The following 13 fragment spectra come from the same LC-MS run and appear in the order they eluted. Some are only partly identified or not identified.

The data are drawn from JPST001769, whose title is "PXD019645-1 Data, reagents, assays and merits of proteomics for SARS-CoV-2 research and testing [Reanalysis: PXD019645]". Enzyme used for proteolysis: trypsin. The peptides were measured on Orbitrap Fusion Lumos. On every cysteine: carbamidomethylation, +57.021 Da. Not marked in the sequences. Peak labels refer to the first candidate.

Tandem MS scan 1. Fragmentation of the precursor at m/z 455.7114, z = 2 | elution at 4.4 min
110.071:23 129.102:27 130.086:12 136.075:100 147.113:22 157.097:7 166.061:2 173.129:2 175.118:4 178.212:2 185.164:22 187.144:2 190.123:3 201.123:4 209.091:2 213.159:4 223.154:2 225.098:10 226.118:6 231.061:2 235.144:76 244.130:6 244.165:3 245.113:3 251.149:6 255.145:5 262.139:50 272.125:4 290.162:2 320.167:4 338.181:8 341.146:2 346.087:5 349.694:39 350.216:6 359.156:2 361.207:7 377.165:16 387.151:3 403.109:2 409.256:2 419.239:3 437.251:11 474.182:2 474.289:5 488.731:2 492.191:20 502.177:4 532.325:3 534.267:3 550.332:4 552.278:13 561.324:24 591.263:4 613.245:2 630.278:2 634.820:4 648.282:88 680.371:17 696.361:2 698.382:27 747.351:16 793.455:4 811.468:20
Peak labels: nothing assigned
Possible identities: unidentified

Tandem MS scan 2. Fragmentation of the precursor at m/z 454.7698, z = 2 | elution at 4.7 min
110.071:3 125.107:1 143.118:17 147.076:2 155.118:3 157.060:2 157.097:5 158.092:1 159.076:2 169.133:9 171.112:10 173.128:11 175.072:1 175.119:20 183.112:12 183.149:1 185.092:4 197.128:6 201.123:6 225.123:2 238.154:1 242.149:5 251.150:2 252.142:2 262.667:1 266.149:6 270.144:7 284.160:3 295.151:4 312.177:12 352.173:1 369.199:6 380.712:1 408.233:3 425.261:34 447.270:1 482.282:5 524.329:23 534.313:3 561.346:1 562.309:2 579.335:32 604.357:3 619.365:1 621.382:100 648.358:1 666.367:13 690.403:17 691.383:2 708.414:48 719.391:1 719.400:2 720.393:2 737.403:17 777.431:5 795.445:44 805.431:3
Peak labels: 621.382 -> y5, 708.414 -> y6, 795.445 -> y7, 425.261 -> y3, 524.329 -> y4, 175.119 -> y1, 690.403 -> y6-H2O, 312.177 -> y2, 183.112 -> b2-H2O, 173.128 -> a2, 169.133 -> int(PV-CO), 270.144 -> b3-H2O, 201.123 -> b2, 197.128 -> int(PV), 266.149 -> int(SPV-H2O), 157.097 -> int(SP-CO), 777.431 -> y7-H2O, 295.151 -> y2-NH3, 185.092 -> int(SP), 604.357 -> y5-NH3, 110.071 -> imm(H), 284.160 -> int(SPV), 408.233 -> y3-NH3, 251.150 -> int(LH), 147.076 -> int(SS-CO), 691.383 -> y6-NH3, 157.060 -> int(SS-H2O), 262.667 -> y4++, 175.072 -> int(SS), 447.270 -> int(PVLH), 158.092 -> y1-NH3
Possible identities:
1) LSSPVLHR | firm, 99%

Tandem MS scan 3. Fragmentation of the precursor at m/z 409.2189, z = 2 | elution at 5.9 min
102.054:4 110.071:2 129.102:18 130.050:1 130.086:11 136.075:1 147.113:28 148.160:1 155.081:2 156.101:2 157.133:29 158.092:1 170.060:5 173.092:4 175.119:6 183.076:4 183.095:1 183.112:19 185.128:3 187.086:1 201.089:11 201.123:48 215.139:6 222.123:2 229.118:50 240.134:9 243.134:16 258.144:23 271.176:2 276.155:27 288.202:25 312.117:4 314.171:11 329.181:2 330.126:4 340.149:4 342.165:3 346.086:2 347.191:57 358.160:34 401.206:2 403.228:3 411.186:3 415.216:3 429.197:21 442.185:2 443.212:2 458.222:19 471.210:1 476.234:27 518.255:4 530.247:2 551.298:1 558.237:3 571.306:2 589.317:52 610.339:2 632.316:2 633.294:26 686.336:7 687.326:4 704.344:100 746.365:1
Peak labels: 704.344 -> y6, 347.191 -> y3, 589.317 -> y5, 229.118 -> b2, 201.123 -> a2, 358.160 -> int(DLE), 147.113 -> y1, 476.234 -> y4, 276.155 -> y2, 258.144 -> y2-H2O, 429.197 -> int(DLEA), 458.222 -> y4-H2O, 129.102 -> y1-H2O, 243.134 -> int(LE), 130.086 -> y1-NH3, 314.171 -> int(LEA), 201.089 -> int(EA), 686.336 -> y6-H2O, 215.139 -> int(LE-CO), 330.126 -> int(EAE), 312.117 -> int(EAE-H2O), 102.054 -> imm(E), 173.092 -> int(EA-CO), 183.076 -> int(EA-H2O), 340.149 -> int(DLE-H2O), 443.212 -> int(LEAE), 329.181 -> y3-H2O, 571.306 -> y5-H2O
Possible identities:
1) IDLEAEK | good, 95%

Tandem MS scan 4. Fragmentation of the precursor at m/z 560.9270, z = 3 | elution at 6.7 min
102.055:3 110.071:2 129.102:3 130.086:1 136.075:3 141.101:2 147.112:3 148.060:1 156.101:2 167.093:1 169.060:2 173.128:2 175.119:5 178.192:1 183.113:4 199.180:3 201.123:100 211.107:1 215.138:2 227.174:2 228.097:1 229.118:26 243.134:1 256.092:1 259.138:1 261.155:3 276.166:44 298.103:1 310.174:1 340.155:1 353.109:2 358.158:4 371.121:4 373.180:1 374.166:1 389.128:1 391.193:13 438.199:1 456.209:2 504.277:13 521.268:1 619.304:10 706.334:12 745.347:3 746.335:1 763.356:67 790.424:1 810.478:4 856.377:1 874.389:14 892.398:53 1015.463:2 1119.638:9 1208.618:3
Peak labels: nothing assigned
Possible identities: no peptide assigned

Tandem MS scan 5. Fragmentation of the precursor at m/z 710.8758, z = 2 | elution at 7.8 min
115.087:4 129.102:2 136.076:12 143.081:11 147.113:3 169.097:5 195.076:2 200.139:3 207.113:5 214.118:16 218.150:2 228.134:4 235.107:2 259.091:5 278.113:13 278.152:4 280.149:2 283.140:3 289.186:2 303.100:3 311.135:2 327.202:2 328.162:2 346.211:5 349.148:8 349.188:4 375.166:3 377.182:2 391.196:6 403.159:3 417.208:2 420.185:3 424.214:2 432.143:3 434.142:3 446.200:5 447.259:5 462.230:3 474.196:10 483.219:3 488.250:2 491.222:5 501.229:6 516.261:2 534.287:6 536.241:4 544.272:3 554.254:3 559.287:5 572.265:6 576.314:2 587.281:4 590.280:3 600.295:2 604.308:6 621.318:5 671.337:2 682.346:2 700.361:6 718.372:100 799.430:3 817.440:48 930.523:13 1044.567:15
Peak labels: nothing assigned
Possible identities: unknown

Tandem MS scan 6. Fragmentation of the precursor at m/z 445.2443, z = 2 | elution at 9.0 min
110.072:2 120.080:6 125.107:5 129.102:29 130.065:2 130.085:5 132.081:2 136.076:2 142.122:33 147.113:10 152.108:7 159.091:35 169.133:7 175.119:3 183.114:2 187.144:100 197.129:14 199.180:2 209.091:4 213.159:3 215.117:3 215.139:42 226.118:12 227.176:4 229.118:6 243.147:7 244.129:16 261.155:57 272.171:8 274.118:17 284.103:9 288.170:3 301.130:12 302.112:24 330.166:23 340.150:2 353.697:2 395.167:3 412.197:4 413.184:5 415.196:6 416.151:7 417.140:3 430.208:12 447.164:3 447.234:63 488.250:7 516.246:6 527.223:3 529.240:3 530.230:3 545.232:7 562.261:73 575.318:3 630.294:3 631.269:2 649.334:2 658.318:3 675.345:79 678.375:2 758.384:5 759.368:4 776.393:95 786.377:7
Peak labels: 187.144 -> a2, 776.393 -> y6, 675.345 -> y5, 562.261 -> y4, 447.234 -> y3, 261.155 -> y2, 215.139 -> b2, 159.091 -> imm(W), 129.102 -> y1-H2O, 302.112 -> int(DW), 330.166 -> int(TID), 274.118 -> int(DW-CO), 244.129 -> y2-NH3, 197.129 -> b2-H2O, 301.130 -> int(WN), 430.208 -> y3-NH3, 147.113 -> y1, 243.147 -> y2-H2O, 545.232 -> y4-NH3, 229.118 -> int(ID), 516.246 -> int(TIDW), 415.196 -> int(IDW), 758.384 -> y6-H2O, 130.085 -> y1-NH3, 759.368 -> y6-NH3, 529.240 -> int(IDWN), 658.318 -> y5-NH3
Possible identities:
1) ITIDWNK | firm, 98%

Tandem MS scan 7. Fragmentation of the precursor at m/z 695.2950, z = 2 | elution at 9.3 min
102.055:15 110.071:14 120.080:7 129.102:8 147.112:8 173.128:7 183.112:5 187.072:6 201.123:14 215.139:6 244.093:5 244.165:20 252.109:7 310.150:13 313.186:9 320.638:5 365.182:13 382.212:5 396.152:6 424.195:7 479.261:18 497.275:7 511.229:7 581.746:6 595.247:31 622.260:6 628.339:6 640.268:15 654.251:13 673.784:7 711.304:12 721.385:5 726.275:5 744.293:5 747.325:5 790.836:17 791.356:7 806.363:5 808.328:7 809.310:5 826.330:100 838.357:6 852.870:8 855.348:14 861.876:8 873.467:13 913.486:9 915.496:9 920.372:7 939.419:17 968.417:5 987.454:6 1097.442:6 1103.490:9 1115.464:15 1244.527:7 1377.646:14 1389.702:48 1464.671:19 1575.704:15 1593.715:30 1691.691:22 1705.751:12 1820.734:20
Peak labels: nothing assigned
Possible identities: no confident match

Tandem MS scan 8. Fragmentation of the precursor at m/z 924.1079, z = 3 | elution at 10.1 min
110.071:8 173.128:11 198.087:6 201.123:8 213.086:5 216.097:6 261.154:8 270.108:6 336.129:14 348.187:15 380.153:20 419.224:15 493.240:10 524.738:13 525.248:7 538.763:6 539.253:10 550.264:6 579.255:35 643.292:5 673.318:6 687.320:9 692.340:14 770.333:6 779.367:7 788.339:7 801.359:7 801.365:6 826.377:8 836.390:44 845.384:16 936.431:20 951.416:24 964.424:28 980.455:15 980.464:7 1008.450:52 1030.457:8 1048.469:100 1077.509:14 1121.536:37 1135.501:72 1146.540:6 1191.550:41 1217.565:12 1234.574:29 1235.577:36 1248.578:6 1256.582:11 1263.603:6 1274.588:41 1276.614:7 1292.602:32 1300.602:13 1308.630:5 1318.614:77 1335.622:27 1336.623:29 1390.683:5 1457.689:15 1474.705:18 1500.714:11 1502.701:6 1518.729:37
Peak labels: nothing assigned
Possible identities: unidentified

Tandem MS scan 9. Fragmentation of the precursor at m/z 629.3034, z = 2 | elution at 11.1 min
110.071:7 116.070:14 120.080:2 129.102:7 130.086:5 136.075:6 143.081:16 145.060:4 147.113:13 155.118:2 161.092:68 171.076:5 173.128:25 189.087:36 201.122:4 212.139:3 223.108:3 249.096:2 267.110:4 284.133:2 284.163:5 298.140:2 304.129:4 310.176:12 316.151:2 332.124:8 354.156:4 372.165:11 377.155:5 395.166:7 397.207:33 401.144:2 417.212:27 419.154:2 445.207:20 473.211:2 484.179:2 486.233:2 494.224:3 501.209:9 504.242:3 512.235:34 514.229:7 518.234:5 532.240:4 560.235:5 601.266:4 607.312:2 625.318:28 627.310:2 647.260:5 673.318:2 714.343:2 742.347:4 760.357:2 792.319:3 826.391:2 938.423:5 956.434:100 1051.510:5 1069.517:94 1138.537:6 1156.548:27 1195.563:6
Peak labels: nothing assigned
Possible identities: unassigned

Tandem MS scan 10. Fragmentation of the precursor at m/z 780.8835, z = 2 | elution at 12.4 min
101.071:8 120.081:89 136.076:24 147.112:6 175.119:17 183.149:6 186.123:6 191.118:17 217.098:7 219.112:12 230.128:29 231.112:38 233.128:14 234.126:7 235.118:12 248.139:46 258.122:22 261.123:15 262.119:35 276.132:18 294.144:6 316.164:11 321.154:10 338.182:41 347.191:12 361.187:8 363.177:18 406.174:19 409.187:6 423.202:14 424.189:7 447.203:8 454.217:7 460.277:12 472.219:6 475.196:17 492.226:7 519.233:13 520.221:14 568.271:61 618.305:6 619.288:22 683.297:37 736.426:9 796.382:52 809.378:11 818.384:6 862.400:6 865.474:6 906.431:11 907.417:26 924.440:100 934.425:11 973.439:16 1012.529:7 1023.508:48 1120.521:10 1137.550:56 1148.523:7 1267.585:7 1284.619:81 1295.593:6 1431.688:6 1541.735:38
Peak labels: nothing assigned
Possible identities: not identified

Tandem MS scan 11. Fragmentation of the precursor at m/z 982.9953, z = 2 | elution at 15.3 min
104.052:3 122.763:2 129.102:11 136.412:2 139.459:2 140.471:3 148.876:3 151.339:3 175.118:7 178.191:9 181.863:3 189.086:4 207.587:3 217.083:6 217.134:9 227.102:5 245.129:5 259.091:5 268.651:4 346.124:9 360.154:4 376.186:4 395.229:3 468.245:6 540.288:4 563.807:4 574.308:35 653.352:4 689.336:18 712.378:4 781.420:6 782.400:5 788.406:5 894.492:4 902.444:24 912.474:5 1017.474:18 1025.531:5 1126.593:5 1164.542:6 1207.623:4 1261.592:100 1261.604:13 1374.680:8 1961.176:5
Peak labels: nothing assigned
Possible identities: no confident match
A peptide near this m/z would explain some peaks: GQKPELQMLTVSEELPFDNVDGGVWR/3 at m/z 982.16, with 175.118 -> y1, 574.308 -> y5, 689.336 -> y6, 781.420 -> b7, 788.406 -> y7, 902.444 -> y8, 1017.474 -> y9, 1126.593 -> b10, 1164.542 -> y10, 1261.592 -> y11, 1374.680 -> y12

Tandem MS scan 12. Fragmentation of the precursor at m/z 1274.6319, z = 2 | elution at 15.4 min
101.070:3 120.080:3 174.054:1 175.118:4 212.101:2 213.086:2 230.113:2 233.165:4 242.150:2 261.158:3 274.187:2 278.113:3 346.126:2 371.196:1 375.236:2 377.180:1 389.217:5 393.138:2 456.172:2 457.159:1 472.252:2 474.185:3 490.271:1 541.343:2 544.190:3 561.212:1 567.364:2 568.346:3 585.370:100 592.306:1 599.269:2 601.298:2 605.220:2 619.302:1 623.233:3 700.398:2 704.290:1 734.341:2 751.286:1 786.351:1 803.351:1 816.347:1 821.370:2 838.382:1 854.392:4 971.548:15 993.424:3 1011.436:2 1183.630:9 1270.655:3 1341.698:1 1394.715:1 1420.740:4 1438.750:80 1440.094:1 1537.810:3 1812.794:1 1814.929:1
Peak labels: nothing assigned
Possible identities: unknown

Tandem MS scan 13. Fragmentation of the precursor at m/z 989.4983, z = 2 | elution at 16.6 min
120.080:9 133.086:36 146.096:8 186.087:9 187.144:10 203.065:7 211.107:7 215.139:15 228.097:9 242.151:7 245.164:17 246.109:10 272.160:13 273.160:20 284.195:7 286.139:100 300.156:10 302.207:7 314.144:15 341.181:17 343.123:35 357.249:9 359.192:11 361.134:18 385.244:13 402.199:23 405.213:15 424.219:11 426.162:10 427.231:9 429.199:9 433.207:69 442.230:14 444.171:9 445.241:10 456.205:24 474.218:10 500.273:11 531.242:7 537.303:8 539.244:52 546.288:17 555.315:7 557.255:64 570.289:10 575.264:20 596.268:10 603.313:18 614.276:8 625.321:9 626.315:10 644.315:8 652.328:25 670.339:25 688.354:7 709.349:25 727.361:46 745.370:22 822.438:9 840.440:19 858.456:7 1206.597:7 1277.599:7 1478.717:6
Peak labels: nothing assigned
Possible identities: no confident match